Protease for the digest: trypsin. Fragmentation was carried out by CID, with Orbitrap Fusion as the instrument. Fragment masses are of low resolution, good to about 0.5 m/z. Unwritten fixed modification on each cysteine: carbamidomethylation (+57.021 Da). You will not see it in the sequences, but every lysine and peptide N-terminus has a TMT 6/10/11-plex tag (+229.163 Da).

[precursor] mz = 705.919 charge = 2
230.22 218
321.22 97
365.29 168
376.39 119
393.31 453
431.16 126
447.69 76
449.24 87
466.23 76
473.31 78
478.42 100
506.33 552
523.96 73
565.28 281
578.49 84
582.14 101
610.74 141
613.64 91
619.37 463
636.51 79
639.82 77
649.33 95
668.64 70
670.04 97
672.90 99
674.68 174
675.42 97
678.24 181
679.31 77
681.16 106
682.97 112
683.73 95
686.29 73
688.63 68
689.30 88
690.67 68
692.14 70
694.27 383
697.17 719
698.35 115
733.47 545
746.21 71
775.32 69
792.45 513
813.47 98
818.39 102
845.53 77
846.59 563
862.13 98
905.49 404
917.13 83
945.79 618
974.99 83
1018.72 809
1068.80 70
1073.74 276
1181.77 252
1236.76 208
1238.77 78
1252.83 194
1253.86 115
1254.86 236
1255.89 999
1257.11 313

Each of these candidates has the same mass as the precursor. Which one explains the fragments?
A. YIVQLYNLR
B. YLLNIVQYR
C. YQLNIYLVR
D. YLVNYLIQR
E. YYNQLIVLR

Answer: B

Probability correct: 99%
Assigned peaks: 321.22 y2-NH3+, 365.29 a1+, 393.31 b1+, 449.24 y3-NH3+, 466.23 y3+, 478.42 a2+, 506.33 b2+, 565.28 y4+, 619.37 b3+, 697.17 prec-H2O++, 733.47 b4+, 775.32 y6-NH3+, 792.45 y6+, 846.59 b5+, 905.49 y7+, 945.79 b6+, 1018.72 y8+, 1073.74 b7+, 1236.76 b8+